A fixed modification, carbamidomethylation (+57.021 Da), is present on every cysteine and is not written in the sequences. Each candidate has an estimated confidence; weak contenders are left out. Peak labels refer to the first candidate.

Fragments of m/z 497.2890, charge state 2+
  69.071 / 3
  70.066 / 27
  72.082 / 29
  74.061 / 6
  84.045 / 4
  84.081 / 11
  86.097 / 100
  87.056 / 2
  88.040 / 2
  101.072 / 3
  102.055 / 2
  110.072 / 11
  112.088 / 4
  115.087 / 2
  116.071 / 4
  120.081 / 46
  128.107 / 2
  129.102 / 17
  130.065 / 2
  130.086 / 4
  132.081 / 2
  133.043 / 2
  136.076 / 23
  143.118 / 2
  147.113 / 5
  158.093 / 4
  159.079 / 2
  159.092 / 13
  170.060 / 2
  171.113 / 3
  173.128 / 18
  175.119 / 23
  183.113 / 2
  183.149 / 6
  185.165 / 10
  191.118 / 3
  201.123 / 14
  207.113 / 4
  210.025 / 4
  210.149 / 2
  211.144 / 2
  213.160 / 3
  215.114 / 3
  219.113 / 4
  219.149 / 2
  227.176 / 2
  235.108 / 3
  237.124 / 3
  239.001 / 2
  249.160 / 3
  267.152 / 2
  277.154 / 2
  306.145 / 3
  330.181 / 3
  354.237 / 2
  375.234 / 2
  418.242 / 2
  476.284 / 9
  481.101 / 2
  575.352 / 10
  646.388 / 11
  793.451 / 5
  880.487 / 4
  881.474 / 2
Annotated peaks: 175.12 -> y_1, 375.23 -> y_3, 476.28 -> y_4, 575.35 -> y_5, 646.39 -> y_6, 793.45 -> y_7, 880.49 -> y_8, 201.12 -> b_2, 158.09 -> y_1-17, 183.11 -> b_2-18, 330.18 -> b_3-18, 173.13 -> a_2, 143.12 -> int AV-28, 171.11 -> int AV, 191.12 -> int FA-28, 207.11 -> int SF-28, 219.11 -> int FA, 235.11 -> int SF, 306.15 -> int SFA, 72.08 -> immonium V, 74.06 -> immonium T, 86.10 -> immonium L/I, 112.09 -> immonium R-17, 120.08 -> immonium F
Candidate peptides:
  ISFAVTSIR | firm
Mods: none | Elemental formula: C45H76N12O13 | Calculated mass: 992.5655 Da | Intensity explained: 61% | Backbone bonds with an ion: 7 of 8 | Species: Elysia crispata | Measured neutral mass: 992.563 Da

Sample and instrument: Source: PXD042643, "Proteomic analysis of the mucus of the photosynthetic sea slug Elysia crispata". The origin of the sample is Elysia crispata. The sample: material: mucus; time: adult. The sample was digested using trypsin. Instrument and fragmentation method: Q Exactive, HCD.